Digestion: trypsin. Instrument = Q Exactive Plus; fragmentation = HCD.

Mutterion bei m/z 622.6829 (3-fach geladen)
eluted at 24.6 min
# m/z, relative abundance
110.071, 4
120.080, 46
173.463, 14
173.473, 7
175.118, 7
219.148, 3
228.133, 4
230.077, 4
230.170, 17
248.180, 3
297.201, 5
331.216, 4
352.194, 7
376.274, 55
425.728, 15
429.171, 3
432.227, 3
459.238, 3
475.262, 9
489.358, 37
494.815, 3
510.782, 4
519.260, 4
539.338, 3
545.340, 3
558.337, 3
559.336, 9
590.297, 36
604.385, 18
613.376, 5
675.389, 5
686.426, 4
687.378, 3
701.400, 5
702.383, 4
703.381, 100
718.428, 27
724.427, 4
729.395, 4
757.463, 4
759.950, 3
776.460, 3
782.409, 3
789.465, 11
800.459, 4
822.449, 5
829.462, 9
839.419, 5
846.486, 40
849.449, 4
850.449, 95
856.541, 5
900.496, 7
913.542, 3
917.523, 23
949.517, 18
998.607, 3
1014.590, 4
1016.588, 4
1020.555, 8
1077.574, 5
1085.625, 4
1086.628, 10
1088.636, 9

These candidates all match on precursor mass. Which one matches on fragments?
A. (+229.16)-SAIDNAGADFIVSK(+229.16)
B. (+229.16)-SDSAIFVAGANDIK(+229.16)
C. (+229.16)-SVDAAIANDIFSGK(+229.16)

Option B: (+229.16)-SDSAIFVAGANDIK(+229.16). Match counts for b and y ions: 1 for A, 16 for B and 1 for C.

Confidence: confident, 99%
What each peak is:
120.080	immonium F
228.133	VAG internal
230.077	ND internal
230.170	intact tag
376.274	y1
432.227	b2
489.358	y2
519.260	b3
590.297	b4
604.385	y3
675.389	a5
701.400	y4-NH3
703.381	b5
718.428	y4
789.465	y5
822.449	a6
829.462	y6-NH3
846.486	y6
850.449	b6
900.496	y7-NH3
917.523	y7
949.517	b7
1016.588	y8
1020.555	b8
1077.574	b9